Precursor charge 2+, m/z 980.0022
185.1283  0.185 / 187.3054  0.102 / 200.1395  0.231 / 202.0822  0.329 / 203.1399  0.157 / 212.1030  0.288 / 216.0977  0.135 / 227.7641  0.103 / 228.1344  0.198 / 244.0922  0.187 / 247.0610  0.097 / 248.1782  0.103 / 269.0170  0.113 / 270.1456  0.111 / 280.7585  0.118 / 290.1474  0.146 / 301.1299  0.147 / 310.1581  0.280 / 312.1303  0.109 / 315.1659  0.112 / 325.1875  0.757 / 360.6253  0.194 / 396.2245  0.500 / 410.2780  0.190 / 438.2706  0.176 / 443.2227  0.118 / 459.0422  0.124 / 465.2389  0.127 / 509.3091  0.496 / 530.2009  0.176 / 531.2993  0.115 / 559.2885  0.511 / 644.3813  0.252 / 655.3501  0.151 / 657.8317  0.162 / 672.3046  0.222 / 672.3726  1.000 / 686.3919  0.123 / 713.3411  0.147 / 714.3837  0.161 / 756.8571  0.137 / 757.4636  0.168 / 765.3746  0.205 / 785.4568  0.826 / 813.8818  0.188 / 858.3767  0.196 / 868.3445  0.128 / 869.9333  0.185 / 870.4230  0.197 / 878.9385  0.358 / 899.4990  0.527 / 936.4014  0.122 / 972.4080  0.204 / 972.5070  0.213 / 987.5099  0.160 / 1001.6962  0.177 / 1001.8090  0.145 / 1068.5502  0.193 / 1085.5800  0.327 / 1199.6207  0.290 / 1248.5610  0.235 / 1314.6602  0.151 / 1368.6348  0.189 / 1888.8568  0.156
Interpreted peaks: 203.1399 [y2 +AL]; 325.1875 [b3 +IPN]; 438.2706 [b4 +L]; 509.3091 [b5 +A]; 672.3726 [b6 +Y]; 785.4568 [b7 +I]; 899.4990 [b8 +N]; 1085.5800 [b9 +W]; 1199.6207 [b10 +N]; 1314.6602 [b11 +D]; 185.1283 [y2-H2O]; 655.3501 [b6-NH3]; 1068.5502 [b9-NH3]; 410.2780 [a4]; 644.3813 [a6]; 757.4636 [a7]; 315.1659 [internal SNL]; 396.2245 [internal PNLA]; 443.2227 [internal QSNL]; 530.2009 [internal NWND]; 559.2885 [internal PNLAY]
Putative peptide: IPNLAYINWNDQSNLAL
Match probability: 0.98
Lower-ranked matches: -
Elemental formula: C89H135N23O27
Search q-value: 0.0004
Observed mass: 1957.990 Da
Cleavage: one end was not made by the enzyme
Residues whose order the peaks leave open: I1-N3, Q12-L15, A16-L17

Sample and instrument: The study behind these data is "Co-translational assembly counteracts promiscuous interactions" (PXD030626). This one is from Saccharomyces cerevisiae. Sample conditions: material: affinity pull-down eluate. Digestion was done with trypsin. Acquisition instrument: Orbitrap Fusion Lumos. Note that fragments of known charge are reported as if singly charged.